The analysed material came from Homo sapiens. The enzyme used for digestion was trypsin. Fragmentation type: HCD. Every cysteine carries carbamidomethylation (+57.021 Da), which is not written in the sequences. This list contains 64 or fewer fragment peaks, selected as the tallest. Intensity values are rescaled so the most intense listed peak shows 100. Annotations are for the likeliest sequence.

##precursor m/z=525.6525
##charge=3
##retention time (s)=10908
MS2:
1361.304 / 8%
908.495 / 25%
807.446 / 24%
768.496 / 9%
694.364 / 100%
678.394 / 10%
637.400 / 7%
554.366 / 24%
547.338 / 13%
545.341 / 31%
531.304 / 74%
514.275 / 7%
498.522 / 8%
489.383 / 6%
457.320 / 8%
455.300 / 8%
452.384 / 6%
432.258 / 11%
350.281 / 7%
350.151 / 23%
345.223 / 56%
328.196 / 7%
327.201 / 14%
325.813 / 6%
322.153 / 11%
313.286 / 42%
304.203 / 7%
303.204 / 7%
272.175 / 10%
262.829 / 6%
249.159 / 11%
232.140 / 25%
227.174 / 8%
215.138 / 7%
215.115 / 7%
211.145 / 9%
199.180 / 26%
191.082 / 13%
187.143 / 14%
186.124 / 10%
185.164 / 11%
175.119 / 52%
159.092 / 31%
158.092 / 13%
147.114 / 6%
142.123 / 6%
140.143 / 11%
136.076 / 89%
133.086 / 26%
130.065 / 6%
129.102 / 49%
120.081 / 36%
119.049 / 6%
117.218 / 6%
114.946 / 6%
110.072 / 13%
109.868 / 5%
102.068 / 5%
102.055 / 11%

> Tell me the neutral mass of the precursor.
In daltons, 1573.936, from (m/z − 1.00728) × 3.

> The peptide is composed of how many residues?
Number of residues: 13.

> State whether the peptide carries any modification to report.
No, none to report.

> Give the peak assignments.
175.119 y1 +R, 232.140 y2 +G, 345.223 y3 +L, 531.304 y4 +W, 694.364 y5 +Y, 807.446 y6 +L, 908.495 y7 +T, 554.366 b5, 768.496 b7 +IT, 158.092 y1-NH3, 215.115 y2-NH3, 328.196 y3-NH3, 514.275 y4-NH3, 211.145 b2-NH3, 187.143 internal IT-CO, 199.180 internal LI-CO, 215.138 internal IT, 227.174 internal LI, 322.153 internal YW-CO, 327.201 internal NVL, 350.151 internal YW, 455.300 internal KNVL, 136.076 Y immonium, 159.092 W immonium

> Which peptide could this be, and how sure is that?
VKNVLITLYWLGR
How sure: high, 98%

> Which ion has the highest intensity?
Assignment for m/z 694.364: y5, i.e. the last 5 residues (YWLGR), charge 1+.

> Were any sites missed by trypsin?
1, after K2.

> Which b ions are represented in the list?
b5 and b7.

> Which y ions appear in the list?
y1, y2, y3, y4, y5, y6 and y7.